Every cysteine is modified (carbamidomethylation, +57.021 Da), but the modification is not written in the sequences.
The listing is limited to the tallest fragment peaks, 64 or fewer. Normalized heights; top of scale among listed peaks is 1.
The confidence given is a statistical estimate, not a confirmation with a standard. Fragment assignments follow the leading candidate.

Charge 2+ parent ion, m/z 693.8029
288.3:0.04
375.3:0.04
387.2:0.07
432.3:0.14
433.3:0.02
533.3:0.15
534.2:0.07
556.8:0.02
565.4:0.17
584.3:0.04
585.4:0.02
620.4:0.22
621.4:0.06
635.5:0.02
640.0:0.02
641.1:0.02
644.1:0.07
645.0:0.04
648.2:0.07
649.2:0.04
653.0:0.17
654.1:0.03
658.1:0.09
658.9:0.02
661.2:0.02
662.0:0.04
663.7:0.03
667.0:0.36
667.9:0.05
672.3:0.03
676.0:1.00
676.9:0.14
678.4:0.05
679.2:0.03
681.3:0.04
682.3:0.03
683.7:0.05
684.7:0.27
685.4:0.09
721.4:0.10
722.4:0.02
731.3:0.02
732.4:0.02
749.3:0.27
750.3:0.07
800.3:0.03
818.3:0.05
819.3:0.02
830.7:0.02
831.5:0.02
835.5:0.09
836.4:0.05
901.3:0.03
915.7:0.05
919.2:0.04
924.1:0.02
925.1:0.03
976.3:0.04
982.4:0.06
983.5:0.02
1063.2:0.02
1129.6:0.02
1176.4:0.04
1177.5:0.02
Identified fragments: y2 at 288.3 | y3 at 375.3 | y4 at 432.3 | y5 at 533.3 | y6 at 620.4 | y7 at 721.4 | y8 at 835.5 | y9 at 982.4 | y10 at 1129.6 | y10++ at 565.4 | b3-H2O at 387.2 | b5-H2O at 648.2 | b6-H2O at 749.3 | parent-H2O++ at 684.7 | y4 iso1 at 433.3 | y6 iso1 at 621.4 | y7 iso1 at 722.4 | y9 iso1 at 983.5
Proposed peptides:
* EQM[Oxidation]M[Oxidation]NTSTGSLR (near certain)
Mods: oxidation on M3 and oxidation on M4 | Molecular formula: C52H91N17O23S2 | Calculated monoisotopic mass: 1385.5915 Da | Precursor error: -0.2 ppm | Share of listed intensity explained: 36% | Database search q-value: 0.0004

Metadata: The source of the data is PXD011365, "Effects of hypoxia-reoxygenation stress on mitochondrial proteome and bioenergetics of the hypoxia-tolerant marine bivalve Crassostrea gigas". Source species: Magallana gigas. Sample details: material: gill mitochondria; extract: phosphoprotein-enriched mitochondrial proteins. Proteolytic enzyme: trypsin. Low-resolution MS/MS; allow 0.5 m/z on fragment masses.